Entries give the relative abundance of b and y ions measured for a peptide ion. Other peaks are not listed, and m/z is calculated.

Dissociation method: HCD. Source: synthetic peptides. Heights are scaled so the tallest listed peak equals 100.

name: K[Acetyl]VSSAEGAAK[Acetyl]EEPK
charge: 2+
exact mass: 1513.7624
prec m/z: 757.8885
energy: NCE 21
# mass/charge, Relative, label
1344.6642, 3, y13
1271.6113, 14, b12
1245.5957, 100, y12
1158.5637, 21, y11
1142.5688, 7, b11
1071.5317, 18, y10
1013.5262, 6, b10
1000.4946, 34, y9
871.4520, 39, y8
843.4207, 7, b9
814.4305, 8, y7
772.3835, 10, b8
743.3934, 20, y6
701.3464, 4, b7
672.8357, 2, y13++
672.3563, 13, y5
644.3250, 21, b6
623.3015, 7, y12++
515.2824, 15, b5
502.2508, 10, y4
444.2453, 7, b4
373.2082, 9, y3
357.2133, 21, b3
270.1812, 69, b2
244.1656, 20, y2
END

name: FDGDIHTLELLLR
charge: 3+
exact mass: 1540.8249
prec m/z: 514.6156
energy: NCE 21
# mass/charge, Relative, label
857.5455, 4, y7
756.4978, 3, y6
697.8856, 69, y12++
643.4138, 5, y5
640.3721, 100, y11++
611.8613, 3, y10++
571.2798, 1, b10++
554.3478, 14, y9++
514.3712, 7, y4
497.8058, 4, y8++
450.2165, 2, b8++
435.1510, 4, b4
401.2871, 3, y3
393.6745, 2, b7++
343.1506, 2, b6++
320.1241, 1, b3
288.2030, 2, y2
263.1026, 26, b2
END

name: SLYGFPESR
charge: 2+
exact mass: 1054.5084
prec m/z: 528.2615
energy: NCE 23
# mass/charge, Relative, label
855.3995, 100, y7
794.3719, 3, b7
692.3362, 77, y6
635.3148, 22, y5
568.2766, 8, b5
488.2463, 76, y4
484.7455, 2, y8++
428.2034, 61, y7++
421.2082, 8, b4
391.1936, 2, y3
364.1867, 12, b3
318.1610, 6, y5++
262.1510, 4, y2
201.1234, 43, b2
END

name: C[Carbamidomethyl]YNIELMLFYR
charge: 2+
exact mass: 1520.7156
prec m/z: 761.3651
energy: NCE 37
# mass/charge, Relative, label
1198.6289, 62, y9
1084.5859, 51, y8
971.5019, 100, y7
842.4593, 57, y6
729.3752, 39, y5
598.3348, 29, y4
485.2507, 18, y3
438.1442, 69, b3
338.1823, 8, y2
324.1013, 49, b2
175.1190, 49, y1
END

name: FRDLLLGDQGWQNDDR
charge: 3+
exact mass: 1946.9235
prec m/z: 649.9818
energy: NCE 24
# mass/charge, Relative, label
1301.6637, 5, b11
1190.4821, 9, y10
1133.4607, 2, y9
1115.5844, 25, b10
1058.5629, 15, b9
1018.4337, 6, y8
930.5043, 26, b8
890.3751, 60, y7
833.3536, 29, y6
829.8997, 2, b14++
815.4774, 15, b7
758.4559, 46, b6
715.3647, 9, b12++
652.2867, 9, y11++
651.3355, 17, b11++
647.2744, 100, y5
645.3719, 48, b5
595.7447, 6, y10++
567.2339, 3, y9++
558.2958, 15, b10++
532.2878, 8, b4
529.7851, 14, b9++
519.2158, 58, y4
509.7205, 11, y8++
465.7558, 17, b8++
445.6912, 8, y7++
419.2037, 2, b3
417.1805, 18, y6++
408.2423, 3, b7++
405.1729, 9, y3
379.7316, 9, b6++
324.1408, 9, y5++
323.1896, 2, b5++
304.1768, 2, b2
290.1459, 15, y2
175.1190, 9, y1
END